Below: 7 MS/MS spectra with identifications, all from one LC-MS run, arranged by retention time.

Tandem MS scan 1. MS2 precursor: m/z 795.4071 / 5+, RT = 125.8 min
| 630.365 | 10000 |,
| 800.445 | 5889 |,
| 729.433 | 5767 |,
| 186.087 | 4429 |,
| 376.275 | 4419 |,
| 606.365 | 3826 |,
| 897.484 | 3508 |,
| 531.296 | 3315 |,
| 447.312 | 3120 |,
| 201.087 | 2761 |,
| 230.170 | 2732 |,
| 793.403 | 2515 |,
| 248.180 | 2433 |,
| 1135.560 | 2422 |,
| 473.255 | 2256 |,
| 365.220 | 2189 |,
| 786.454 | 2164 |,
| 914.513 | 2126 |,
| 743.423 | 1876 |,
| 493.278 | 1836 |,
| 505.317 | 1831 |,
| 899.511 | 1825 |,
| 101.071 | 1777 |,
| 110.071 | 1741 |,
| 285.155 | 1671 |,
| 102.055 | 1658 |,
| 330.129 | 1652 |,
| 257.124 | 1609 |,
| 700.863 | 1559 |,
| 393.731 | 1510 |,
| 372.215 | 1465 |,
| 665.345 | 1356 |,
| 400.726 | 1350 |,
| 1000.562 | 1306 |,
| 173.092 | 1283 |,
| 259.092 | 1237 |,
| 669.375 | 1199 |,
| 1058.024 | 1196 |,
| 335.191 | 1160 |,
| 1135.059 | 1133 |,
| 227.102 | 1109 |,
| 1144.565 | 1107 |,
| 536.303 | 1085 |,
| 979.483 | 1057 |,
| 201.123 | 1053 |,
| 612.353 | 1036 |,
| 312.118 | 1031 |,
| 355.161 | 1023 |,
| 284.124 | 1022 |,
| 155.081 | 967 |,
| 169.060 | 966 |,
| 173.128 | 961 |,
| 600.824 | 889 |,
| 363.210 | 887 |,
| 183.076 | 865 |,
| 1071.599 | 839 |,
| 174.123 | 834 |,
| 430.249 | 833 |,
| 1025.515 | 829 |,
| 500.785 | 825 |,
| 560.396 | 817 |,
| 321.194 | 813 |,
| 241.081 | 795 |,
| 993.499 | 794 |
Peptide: [+229.1629]-EATVVGQAEEATVDRAEEATVGQAEEATVGHTEK[+229.1629] as its M+2 isotope (98%)
Fragment ions: 630.37 b_4, 800.45 y_5, 729.43 b_5, 186.09 int GQ, 376.28 y_1, 606.37 y_3, 897.48 b_7-NH3, 531.30 b_3, 201.09 int AE, 230.17 intact tag, 793.40 y_13^2+, 1135.56 b_20-NH3^2+, 786.45 b_6, 914.51 b_7, 743.42 y_4, 505.32 y_2, 899.51 y_6, 101.07 Imm-Q, 110.07 Imm-H, 285.16 int VGQ, 102.06 Imm-E, 330.13 int AEE, 257.12 int GQA, 700.86 y_11^2+, 372.22 y_4^2+, 665.35 y_10^2+, 400.73 y_5^2+, 1000.56 y_7, 173.09 int AT, 259.09 int EE, 1058.02 b_18^2+, 1135.06 b_20-H2O^2+, 536.30 y_8^2+, 201.12 int TV, 612.35 b_4-H2O, 312.12 int AEE-H2O, 155.08 int AT-H2O, 173.13 int TV-CO, 600.82 y_9^2+, 363.21 y_4-H2O^2+, 183.08 int AE-H2O, 1071.60 y_8, 430.25 b_2, 500.79 y_7^2+, 241.08 int EE-H2O, 993.50 b_17^2+

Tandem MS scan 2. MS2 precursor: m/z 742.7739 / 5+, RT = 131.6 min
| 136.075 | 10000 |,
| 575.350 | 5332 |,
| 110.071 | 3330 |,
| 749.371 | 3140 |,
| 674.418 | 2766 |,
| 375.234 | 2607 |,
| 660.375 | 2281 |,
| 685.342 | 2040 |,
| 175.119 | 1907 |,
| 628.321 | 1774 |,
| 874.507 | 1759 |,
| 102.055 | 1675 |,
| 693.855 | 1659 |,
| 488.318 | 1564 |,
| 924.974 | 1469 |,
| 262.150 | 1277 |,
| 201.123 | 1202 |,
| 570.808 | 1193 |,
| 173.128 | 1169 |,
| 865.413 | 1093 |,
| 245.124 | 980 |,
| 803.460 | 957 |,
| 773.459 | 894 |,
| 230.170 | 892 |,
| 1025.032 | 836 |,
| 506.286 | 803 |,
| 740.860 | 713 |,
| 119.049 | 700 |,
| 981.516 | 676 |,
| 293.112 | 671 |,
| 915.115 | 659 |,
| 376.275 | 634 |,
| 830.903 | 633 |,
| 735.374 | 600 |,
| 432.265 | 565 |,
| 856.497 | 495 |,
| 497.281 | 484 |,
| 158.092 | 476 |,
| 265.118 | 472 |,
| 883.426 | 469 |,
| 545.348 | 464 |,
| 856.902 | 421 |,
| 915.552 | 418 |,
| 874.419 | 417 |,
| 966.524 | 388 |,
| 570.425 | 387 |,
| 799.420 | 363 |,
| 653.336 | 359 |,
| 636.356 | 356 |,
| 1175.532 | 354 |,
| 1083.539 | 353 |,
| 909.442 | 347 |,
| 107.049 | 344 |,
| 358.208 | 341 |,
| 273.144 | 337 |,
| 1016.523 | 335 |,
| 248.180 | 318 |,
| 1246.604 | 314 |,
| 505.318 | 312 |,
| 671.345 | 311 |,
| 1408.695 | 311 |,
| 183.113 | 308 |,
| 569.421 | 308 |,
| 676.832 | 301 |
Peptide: [+229.1629]-TTIDLTHEDNQYSIGNLRPDTEYEVSLISR as its M+1 isotope (99%)
Fragment ions: 136.08 Imm-Y, 575.35 y_5, 110.07 Imm-H, 749.37 b_11^2+, 674.42 y_6, 375.23 y_3, 660.38 b_4, 685.34 b_10^2+, 175.12 y_1, 628.32 b_9^2+, 874.51 b_6, 102.06 Imm-E, 488.32 y_4, 924.97 y_16^2+, 262.15 y_2, 201.12 int SI, 570.81 b_8^2+, 173.13 int SI-CO, 865.41 b_13-H2O^2+, 245.12 y_2-NH3, 803.46 y_7, 773.46 b_5, 230.17 intact tag, 1025.03 y_18^2+, 506.29 b_7^2+, 740.86 b_11-NH3^2+, 981.52 y_17^2+, 293.11 int EY, 915.12 b_22^3+, 830.90 b_12^2+, 432.27 b_2, 856.50 b_6-H2O, 497.28 b_7-H2O^2+, 158.09 y_1-NH3, 265.12 int EY-CO, 545.35 b_3, 874.42 b_13^2+, 966.52 y_8, 358.21 y_3-NH3, 1016.52 y_18-NH3^2+, 1408.70 y_12, 183.11 int SI-H2O, 676.83 b_10-NH3^2+

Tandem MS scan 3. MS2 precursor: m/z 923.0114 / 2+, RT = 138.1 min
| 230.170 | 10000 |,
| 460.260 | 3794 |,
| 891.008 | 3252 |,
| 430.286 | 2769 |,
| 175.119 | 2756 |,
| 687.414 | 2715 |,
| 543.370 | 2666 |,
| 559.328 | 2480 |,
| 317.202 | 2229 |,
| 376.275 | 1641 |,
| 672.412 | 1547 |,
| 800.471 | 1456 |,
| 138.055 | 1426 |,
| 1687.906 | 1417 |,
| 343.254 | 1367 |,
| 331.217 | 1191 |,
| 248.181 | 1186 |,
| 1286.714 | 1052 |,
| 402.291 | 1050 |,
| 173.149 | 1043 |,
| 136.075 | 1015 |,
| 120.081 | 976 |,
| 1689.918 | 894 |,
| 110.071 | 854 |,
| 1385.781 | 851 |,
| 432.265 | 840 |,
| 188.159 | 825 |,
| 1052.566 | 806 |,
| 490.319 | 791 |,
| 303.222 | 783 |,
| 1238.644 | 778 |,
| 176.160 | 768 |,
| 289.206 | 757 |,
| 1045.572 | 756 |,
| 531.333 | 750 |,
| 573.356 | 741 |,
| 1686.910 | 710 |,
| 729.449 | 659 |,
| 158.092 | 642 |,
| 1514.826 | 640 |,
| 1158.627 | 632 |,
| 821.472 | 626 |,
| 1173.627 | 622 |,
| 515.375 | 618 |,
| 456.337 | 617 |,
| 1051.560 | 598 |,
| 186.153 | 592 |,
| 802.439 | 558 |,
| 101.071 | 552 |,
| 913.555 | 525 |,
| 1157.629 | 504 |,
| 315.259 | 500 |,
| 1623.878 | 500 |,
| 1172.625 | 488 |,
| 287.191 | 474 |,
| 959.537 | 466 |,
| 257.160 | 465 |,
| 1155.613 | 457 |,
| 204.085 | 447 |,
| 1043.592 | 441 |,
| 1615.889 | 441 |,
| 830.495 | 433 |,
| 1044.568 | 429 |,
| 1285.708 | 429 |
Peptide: [+229.1629]-TEVIQLEDTLAQVR as its M+1 isotope (90%)
Fragment ions: 230.17 intact tag, 460.26 b_2, 175.12 y_1, 687.41 y_6, 559.33 b_3, 672.41 b_4, 800.47 b_5, 331.22 b_1, 1286.71 y_11 isotope, 432.27 a_2, 303.22 a_1, 1045.57 y_9 isotope, 531.33 a_3, 158.09 y_1-NH3, 1158.63 b_8 isotope, 1173.63 y_10 isotope, 802.44 y_7, 101.07 Imm-Q, 913.56 b_6, 1157.63 b_8, 1172.63 y_10, 257.16 y_2-NH3, 1044.57 y_9, 1285.71 y_11

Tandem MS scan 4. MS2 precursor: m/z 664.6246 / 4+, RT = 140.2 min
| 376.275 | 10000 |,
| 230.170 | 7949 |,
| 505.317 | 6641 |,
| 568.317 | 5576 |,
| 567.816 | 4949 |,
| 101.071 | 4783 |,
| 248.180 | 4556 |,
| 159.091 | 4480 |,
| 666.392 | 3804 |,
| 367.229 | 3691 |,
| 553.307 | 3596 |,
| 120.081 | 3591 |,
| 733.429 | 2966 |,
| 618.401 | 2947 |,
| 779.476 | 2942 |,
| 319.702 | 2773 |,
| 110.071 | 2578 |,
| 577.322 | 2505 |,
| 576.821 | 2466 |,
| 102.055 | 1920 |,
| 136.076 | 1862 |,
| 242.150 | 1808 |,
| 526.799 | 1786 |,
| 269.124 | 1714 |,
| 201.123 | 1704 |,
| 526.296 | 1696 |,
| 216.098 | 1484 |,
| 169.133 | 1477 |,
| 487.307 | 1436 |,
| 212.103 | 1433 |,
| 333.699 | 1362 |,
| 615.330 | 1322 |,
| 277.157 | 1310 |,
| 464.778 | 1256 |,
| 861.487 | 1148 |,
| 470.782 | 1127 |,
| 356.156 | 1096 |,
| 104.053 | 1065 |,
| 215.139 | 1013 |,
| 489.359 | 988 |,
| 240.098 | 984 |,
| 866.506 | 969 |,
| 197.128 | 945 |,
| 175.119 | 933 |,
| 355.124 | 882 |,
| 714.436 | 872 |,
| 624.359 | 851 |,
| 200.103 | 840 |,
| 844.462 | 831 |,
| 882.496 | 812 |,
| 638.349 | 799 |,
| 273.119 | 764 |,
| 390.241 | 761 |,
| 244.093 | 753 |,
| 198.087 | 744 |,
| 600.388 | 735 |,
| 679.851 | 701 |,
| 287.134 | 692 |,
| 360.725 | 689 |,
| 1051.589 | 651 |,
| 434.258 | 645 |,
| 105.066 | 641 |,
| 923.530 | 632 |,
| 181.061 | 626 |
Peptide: [+229.1629]-HWIISGQTLLQASQQDLEK[+229.1629] as its M+2 isotope (99%)
Fragment ions: 376.28 y_1, 230.17 intact tag, 505.32 y_2, 568.32 b_8-H2O^2+ isotope, 567.82 b_8-H2O^2+, 101.07 Imm-Q, 159.09 Imm-W, 666.39 b_3, 367.23 b_1, 553.31 b_2, 733.43 y_4, 618.40 y_3, 779.48 b_4, 110.07 Imm-H, 577.32 b_8^2+ isotope, 576.82 b_8^2+, 102.06 Imm-E, 242.15 int LQ, 526.80 b_7^2+ isotope, 269.12 int GQT-H2O, 201.12 int IS, 526.30 b_7^2+, 216.10 int SQ, 487.31 y_2-H2O, 333.70 b_3^2+, 277.16 b_2^2+, 861.49 y_5, 215.14 int TL, 866.51 b_5, 197.13 int TL-H2O, 624.36 b_9-H2O^2+, 200.10 int QA, 844.46 y_5-NH3, 273.12 int SGQ, 390.24 b_4^2+, 244.09 int QD, 198.09 int SQ-H2O, 600.39 y_3-H2O, 287.13 int GQT, 1051.59 b_7, 923.53 b_6

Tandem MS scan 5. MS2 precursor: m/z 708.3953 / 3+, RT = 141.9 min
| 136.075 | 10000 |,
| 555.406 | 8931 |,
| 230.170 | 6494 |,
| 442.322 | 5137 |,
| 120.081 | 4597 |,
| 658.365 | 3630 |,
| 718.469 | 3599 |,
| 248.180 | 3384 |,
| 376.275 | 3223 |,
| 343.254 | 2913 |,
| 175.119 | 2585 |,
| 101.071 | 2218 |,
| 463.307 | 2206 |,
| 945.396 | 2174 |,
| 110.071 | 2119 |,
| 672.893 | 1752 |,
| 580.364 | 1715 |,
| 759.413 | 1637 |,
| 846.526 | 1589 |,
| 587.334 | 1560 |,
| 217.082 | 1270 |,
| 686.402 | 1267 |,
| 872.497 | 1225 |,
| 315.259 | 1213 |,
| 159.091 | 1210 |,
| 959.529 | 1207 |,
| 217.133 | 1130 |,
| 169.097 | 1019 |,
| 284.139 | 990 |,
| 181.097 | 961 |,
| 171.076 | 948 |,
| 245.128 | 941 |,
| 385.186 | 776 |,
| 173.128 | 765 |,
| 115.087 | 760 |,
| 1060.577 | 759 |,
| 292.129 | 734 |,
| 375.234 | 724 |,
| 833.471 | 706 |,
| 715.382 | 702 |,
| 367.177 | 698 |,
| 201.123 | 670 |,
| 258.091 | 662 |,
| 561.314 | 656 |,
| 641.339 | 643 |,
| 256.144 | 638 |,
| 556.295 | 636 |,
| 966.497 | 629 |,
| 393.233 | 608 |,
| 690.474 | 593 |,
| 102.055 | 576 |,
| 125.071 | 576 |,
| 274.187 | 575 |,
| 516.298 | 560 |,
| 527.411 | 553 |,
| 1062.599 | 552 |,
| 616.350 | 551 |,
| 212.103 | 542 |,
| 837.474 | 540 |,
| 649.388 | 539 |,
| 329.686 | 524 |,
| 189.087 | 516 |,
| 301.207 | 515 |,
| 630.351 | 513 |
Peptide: [+229.1629]-IVLYQTDTSLTPWTVR as its M+1 isotope (99%)
Fragment ions: 136.08 Imm-Y, 555.41 b_3, 230.17 intact tag, 442.32 b_2, 658.37 y_5, 718.47 b_4, 343.25 b_1, 175.12 y_1, 101.07 Imm-Q, 759.41 y_6, 846.53 b_5, 217.08 int TD, 872.50 y_7, 315.26 a_1, 159.09 Imm-W, 959.53 y_8, 284.14 int PW, 171.08 int TS-H2O, 385.19 int TPW, 173.13 int SL-CO, 1060.58 y_9, 292.13 int YQ, 375.23 y_3, 367.18 int TPW-H2O, 201.12 int SL, 561.31 y_4, 641.34 y_5-NH3, 256.14 int PW-CO, 690.47 a_4, 274.19 y_2, 527.41 a_3, 1062.60 b_7, 329.69 y_5^2+, 189.09 int TS

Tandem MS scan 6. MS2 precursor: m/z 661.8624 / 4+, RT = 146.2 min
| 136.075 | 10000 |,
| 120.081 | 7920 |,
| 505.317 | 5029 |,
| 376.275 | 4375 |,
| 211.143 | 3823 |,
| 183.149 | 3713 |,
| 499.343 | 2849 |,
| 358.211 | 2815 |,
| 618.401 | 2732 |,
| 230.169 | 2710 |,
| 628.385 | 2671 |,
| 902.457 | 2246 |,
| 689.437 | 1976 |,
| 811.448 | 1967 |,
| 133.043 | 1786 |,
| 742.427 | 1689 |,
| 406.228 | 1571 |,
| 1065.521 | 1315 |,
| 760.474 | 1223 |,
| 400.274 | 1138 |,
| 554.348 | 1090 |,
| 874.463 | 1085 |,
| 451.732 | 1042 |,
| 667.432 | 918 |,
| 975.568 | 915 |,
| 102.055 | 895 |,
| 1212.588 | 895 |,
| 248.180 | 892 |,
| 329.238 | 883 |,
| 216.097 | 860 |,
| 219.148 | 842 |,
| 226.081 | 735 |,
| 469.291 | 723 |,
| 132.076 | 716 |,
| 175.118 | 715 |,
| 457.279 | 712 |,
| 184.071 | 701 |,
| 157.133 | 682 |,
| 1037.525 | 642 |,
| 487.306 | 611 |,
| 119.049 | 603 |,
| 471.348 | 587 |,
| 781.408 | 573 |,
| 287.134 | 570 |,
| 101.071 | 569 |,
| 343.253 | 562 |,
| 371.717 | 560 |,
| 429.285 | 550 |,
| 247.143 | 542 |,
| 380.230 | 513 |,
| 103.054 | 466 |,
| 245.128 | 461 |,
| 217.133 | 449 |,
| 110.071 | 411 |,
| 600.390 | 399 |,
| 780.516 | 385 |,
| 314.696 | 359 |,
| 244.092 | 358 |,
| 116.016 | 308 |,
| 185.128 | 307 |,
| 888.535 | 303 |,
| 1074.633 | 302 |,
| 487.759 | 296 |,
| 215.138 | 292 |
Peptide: [+229.1629]-LGVENC[+57.0215]YFPIFVSQAALEK[+229.1629] as its M+1 isotope (99%)
Fragment ions: 136.08 Imm-Y, 120.08 Imm-F, 505.32 y_2, 376.28 y_1, 211.14 int PI, 183.15 int PI-CO, 499.34 b_3, 358.21 int FPI, 618.40 y_3, 230.17 intact tag, 628.39 b_4, 902.46 b_6, 689.44 y_4, 133.04 Imm-C(cam), 742.43 b_5, 1065.52 b_7, 760.47 y_5, 400.27 b_2, 874.46 a_6, 975.57 y_7, 102.06 Imm-E, 1212.59 b_8, 216.10 int SQ, 219.15 int FV-CO, 226.08 int EN-H2O, 457.28 int PIFV, 157.13 int AL-CO, 1037.53 a_7, 487.31 y_2-H2O, 471.35 a_3, 287.13 int SQA, 101.07 Imm-Q, 343.25 b_1, 247.14 int FV, 245.13 int FP, 217.13 int FP-CO, 600.39 y_3-H2O, 244.09 int EN, 185.13 int AL, 888.54 y_6, 1074.63 y_8

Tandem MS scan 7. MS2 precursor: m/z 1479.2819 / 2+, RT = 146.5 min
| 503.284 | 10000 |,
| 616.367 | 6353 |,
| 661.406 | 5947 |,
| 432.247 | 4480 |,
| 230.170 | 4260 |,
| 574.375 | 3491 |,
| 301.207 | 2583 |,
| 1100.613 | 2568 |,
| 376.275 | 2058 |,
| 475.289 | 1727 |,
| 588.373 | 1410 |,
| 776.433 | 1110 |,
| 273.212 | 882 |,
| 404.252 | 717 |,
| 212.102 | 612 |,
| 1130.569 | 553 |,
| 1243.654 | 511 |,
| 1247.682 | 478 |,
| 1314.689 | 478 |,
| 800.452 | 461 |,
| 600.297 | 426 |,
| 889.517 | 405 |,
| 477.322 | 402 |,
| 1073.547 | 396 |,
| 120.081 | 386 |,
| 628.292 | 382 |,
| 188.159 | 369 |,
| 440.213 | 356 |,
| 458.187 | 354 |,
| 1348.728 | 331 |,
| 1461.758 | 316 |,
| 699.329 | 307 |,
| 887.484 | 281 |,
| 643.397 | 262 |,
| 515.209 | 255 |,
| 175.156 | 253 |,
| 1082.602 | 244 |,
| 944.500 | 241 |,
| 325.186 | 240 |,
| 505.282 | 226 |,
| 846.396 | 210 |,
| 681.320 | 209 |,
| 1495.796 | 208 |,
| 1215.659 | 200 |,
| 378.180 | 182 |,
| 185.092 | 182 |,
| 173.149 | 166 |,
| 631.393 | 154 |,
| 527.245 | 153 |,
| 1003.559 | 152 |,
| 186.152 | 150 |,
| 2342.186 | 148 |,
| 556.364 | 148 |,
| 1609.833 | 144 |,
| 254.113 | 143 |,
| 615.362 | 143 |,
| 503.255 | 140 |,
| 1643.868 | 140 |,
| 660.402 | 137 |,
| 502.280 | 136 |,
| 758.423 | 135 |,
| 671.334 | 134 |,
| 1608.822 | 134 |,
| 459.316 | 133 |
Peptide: [+229.1629]-AMALPSSGEGLAFFTFPNIDSPTK[+229.1629] as its M+1 isotope (99%)
Fragment ions: 503.28 b_3, 616.37 b_4, 661.41 y_4, 432.25 b_2, 230.17 intact tag, 574.38 y_3, 301.21 b_1, 1100.61 y_8, 376.28 y_1, 475.29 a_3, 588.37 a_4, 776.43 y_5, 273.21 a_1, 404.25 a_2, 212.10 int PN, 1130.57 b_10, 1243.65 b_11, 1247.68 y_9, 1314.69 b_12, 800.45 b_6, 889.52 y_6, 477.32 y_2, 1073.55 b_9, 120.08 Imm-F, 440.21 int PNID, 458.19 int PSSGE, 1348.73 y_10, 1461.76 b_13, 887.48 b_7, 643.40 y_4-H2O, 515.21 int PSSGEG, 1082.60 y_8-H2O, 944.50 b_8, 325.19 int PNI, 1495.80 y_11, 1215.66 a_11, 185.09 int PS, 527.25 int PNIDS, 1003.56 y_7, 556.36 y_3-H2O, 1609.83 b_14 isotope, 758.42 y_5-H2O, 1608.82 b_14, 459.32 y_2-H2O

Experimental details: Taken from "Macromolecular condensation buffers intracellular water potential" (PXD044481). organism=Mus musculus. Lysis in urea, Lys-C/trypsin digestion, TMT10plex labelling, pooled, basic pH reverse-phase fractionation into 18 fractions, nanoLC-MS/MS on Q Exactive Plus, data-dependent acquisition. The sample: material: primary lung fibroblasts; tmt channels: control, hypoosmotic, hyperosmotic, low temperature, high temperature (duplicates) mixed in one run. Digestion was done with trypsin. Fragmentation: HCD.